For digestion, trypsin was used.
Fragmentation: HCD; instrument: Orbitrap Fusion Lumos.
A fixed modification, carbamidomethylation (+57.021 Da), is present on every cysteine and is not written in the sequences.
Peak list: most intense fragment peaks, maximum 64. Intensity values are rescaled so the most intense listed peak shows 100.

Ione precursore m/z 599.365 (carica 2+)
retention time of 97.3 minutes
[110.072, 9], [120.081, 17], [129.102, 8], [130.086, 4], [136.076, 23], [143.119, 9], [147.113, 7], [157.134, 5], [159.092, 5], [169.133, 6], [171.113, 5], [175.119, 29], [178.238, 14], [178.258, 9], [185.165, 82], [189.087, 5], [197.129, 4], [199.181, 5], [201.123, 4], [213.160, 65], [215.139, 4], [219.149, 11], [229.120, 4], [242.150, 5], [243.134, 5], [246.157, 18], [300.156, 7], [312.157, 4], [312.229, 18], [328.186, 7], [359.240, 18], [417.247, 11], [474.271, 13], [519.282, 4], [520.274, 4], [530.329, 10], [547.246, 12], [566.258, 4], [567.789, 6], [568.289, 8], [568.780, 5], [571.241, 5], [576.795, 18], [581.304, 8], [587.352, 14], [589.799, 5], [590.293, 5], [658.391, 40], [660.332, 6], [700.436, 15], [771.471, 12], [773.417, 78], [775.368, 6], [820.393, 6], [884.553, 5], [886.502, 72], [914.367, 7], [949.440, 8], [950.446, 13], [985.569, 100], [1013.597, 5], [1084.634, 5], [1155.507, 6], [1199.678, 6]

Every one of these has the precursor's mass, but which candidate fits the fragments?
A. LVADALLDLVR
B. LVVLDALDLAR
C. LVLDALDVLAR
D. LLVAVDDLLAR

Answer: B
Matched b and y ions: 4 for A, 12 for B, 6 for C and 5 for D.

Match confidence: 99%
Peak annotations:
  175.119 y1
  185.165 a2
  201.123 int LD-CO
  213.160 b2
  229.120 int LD
  246.157 y2
  300.156 int LDA
  312.229 b3
  328.186 int VLD
  359.240 y3
  474.271 y4
  587.352 y5
  658.391 y6
  773.417 y7
  886.502 y8
  985.569 y9
  1084.634 y10